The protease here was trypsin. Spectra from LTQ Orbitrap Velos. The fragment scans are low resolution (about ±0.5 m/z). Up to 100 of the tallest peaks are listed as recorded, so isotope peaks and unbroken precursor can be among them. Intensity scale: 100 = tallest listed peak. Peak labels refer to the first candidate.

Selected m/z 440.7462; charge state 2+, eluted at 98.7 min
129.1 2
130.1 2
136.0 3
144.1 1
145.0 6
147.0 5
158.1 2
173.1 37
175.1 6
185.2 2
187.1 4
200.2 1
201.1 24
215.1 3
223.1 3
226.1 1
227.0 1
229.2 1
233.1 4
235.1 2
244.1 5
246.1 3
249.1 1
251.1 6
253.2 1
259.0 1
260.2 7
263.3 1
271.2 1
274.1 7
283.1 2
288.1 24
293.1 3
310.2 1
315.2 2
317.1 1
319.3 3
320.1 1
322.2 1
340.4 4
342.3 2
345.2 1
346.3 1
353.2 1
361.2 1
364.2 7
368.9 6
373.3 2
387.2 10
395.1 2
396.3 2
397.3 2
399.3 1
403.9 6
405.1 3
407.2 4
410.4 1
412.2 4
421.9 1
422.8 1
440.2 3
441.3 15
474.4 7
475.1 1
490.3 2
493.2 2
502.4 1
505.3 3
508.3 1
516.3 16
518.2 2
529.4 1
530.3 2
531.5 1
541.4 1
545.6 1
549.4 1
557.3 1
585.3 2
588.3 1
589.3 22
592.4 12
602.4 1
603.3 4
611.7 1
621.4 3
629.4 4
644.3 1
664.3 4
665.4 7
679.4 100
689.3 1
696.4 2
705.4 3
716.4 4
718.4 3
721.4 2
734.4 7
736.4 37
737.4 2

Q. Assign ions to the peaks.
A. {"147.0": "y1", "260.2": "y2", "474.4": "y4", "589.3": "y5", "736.4": "y6", "145.0": "b2", "407.2": "b4", "621.4": "b6", "734.4": "b7", "129.1": "y1-H2O", "718.4": "y6-H2O", "274.1": "b3-H2O", "603.3": "b6-H2O", "716.4": "b7-H2O", "737.4": "y6 isotope"}

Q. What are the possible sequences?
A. GSFDTILK 99%